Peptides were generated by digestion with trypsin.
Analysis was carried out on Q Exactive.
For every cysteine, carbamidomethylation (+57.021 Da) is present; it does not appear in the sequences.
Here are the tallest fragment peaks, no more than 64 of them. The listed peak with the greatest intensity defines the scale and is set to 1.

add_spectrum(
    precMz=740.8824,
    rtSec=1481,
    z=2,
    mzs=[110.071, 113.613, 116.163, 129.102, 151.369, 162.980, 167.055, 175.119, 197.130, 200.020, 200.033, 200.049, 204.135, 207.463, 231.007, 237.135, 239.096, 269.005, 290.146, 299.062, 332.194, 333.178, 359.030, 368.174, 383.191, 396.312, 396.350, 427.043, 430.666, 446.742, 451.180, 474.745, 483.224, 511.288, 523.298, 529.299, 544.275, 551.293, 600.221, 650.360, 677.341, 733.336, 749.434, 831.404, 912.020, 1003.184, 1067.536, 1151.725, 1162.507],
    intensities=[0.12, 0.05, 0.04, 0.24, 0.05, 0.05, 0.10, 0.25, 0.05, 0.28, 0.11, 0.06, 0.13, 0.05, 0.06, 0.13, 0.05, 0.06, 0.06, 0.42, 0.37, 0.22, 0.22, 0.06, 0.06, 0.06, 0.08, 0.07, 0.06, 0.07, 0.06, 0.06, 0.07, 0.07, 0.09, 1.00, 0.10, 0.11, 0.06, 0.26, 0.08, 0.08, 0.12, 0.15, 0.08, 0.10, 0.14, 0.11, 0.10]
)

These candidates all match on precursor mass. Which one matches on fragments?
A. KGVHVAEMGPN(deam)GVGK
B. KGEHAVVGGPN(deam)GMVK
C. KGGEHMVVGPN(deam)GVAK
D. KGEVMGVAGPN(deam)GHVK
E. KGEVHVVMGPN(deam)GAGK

The peptide is KGEVHVVMGPN(deam)GAGK (E). Matches among the b and y ions: 1 for A, 0 for B, 0 for C, 1 for D and 8 for E.

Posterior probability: 95%
Matched peaks: y2 204.135, y4 332.194, y6 544.275, y9 831.404, y11 1067.536, b5 551.293, b6 650.360, b7 749.434, y1-H2O 129.102, a5 523.298, imm. H 110.071